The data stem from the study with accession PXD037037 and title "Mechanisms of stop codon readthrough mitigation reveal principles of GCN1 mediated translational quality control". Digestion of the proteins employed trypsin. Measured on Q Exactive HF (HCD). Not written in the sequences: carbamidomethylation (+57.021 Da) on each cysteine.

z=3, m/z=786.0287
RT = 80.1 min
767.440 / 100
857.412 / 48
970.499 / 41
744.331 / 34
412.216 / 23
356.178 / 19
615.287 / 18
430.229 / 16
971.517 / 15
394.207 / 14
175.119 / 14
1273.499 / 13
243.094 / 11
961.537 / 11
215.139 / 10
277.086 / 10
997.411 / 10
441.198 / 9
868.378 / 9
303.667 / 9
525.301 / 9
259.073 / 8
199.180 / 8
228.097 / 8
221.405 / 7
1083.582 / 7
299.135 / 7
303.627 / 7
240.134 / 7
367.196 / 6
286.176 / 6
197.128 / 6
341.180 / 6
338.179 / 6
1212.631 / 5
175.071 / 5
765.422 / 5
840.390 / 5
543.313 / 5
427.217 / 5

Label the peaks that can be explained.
{"857.41": "y6", "970.50": "y7", "744.33": "y5", "615.29": "y4", "175.12": "y1", "1273.50": "b12", "997.41": "b10", "868.38": "b9", "228.10": "b3-H2O", "1083.58": "y8", "338.18": "y2", "1212.63": "y9", "175.07": "b2", "840.39": "y6-NH3"}

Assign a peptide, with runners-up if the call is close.
SSAGIDHAEEM(+15.99)ELLLENYYR (high)

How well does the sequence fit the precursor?
That is an error of -2.0 ppm, since the calculated m/z is 786.0302.

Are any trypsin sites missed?
The peptide contains none.

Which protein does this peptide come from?
Magnesium transporter MRS2 homolog, mitochondrial (MRS2, Q9HD23, Homo sapiens), residues 282 to 301.

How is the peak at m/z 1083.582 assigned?
mz=1083.582; ion=y8; description=the last 8 residues (LLLENYYR), charge 1+